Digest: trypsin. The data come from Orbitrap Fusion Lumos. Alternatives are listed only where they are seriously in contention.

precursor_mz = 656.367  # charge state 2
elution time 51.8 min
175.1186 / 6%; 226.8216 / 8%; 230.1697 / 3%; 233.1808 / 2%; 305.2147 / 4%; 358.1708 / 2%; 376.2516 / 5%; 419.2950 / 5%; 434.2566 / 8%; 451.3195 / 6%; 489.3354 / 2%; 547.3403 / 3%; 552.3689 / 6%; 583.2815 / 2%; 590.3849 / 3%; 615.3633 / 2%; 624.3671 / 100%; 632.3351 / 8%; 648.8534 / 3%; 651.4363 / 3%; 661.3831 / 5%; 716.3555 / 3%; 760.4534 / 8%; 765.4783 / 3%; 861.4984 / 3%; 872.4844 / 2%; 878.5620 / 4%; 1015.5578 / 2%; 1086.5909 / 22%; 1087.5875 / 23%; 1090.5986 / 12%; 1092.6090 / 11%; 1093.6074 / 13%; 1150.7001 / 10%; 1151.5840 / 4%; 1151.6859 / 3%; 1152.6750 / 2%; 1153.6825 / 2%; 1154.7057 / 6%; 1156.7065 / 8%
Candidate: (+304.21)-ALTM(+15.99)SLAER
Reliability: high
Mods: a TMTpro tag on the N-terminus and oxidation on M4 | Molecular formula: C49[13C]7H99N13[15N]2O18S | Cleavages seen: 4 of 8 | Observed mass: 1310.719 Da
Annotated peaks: {"175.1186": "y1", "305.2147": "intact tag", "358.1708": "y3-NH3", "376.2516": "b1", "489.3354": "b2", "590.3849": "b3", "624.3671": "precursor-CH4SO++", "760.4534": "b5-CH4SO", "872.4844": "y8-CH4SO"}